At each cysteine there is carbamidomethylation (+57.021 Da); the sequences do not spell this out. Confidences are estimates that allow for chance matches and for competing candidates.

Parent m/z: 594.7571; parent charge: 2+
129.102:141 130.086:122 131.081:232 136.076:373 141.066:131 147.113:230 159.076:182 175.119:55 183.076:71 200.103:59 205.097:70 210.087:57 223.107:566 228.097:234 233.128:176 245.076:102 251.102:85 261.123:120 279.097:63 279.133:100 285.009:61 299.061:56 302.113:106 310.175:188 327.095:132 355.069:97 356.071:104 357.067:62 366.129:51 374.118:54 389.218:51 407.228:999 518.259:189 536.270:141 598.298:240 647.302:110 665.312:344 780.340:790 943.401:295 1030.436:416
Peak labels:
* 147.113 = y(1) +K
* 310.175 = y(2) +Y
* 407.228 = y(3) +P
* 536.270 = y(4) +E
* 665.312 = y(5) +E
* 780.340 = y(6) +D
* 943.401 = y(7) +Y
* 1030.436 = y(8) +S
* 159.076 = b(2) +GT
* 129.102 = y(1)-H2O
* 130.086 = y(1)-NH3
* 389.218 = y(3)-H2O
* 518.259 = y(4)-H2O
* 647.302 = y(5)-H2O
* 141.066 = b(2)-H2O
* 228.097 = b(3)-H2O
* 131.081 = a(2)
* 223.107 = internal-SY-CO
* 233.128 = internal-PY-CO
* 245.076 = internal-DE
* 251.102 = internal-SY
* 261.123 = internal-PY
* 279.097 = internal-YD
* 366.129 = internal-SYD
* 374.118 = internal-DEE
* 136.076 = Y immonium
Top hit: GTSYDEEPYK
Probability correct: 0.99
Molecular formula: C52H73N11O21
Precursor mass error: +1.2 ppm
Matched intensity: 83%
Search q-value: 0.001
Protein's organism: Saccharomyces cerevisiae
Termini: one end was not made by the enzyme
Stretches of unproven order: G1-T2

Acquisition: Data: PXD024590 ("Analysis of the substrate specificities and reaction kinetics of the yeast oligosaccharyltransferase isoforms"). The material is from Saccharomyces cerevisiae. Sample conditions: strain: BY4742 derivative; material: purified oligosaccharyltransferase complex; genotype: OST3 complex only (ost6 deletion, OST3 overexpression, OST4-1D4 tag); extract: tryptic peptides, EndoH deglycosylated. Digested with trypsin. Instrument used: Q Exactive. Fragmentation used: HCD.